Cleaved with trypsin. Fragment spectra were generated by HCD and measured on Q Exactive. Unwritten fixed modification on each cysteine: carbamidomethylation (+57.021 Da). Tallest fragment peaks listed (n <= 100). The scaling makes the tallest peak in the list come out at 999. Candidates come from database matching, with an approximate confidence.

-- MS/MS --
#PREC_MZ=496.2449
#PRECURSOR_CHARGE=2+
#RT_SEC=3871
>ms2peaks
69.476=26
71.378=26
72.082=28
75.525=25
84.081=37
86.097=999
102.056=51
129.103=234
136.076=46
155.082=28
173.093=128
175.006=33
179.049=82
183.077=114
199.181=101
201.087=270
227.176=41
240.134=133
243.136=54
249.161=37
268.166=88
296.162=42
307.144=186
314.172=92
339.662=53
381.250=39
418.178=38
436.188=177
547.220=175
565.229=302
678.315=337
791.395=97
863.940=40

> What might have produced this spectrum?
EAIIEEKC
Certainty: 0.99
Close rivals: none close

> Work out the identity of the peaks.
84.081  imm(K-17)
86.097  imm(L/I)
102.056  a1
173.093  a2
179.049  y1
183.077  b2-18
199.181  internal II-28
201.087  b2
227.176  internal II
243.136  internal IE
296.162  b3-18
307.144  y2
314.172  b3
339.662  y5^2
418.178  y3-18
436.188  y3
547.220  y4-18
565.229  y4
678.315  y5
791.395  y6

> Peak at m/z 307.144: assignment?
m/z 307.144 is y2: the last 2 residues (KC), charge 1+.

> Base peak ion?
Ion: imm(L/I). m/z: 86.097. Corresponds to the immonium ion of leucine or isoleucine.

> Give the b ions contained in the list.
b2 and b3.